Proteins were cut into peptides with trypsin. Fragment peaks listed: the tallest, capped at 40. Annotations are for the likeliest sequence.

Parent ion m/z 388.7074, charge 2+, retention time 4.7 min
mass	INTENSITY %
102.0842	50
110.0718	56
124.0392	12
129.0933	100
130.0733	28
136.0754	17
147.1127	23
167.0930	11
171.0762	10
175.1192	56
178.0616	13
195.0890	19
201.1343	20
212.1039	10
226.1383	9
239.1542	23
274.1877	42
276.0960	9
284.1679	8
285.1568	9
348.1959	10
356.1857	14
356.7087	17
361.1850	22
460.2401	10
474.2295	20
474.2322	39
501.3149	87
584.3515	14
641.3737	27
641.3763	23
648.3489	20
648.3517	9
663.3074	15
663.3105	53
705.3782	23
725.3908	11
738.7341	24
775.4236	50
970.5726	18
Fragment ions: y1 (175.1192), b3-CH4SO (212.1039), y2 (274.1877), precursor-CH4SO(2+) (356.7087), y4 (501.3149), y5-CH4SO (584.3515), y6-CH4SO (641.3737), y5 (648.3489), y6 (705.3782)
Suggested sequence: AGM(+15.99)NIVR
Match confidence: confident, 99%
Modified residues: oxidation on M3; Formula: C31H57N11O10S; Theoretical neutral mass: 775.4011 Da; Precursor mass error: -1.0 ppm; Intensity explained: 29%; Bonds covered: 5 of 6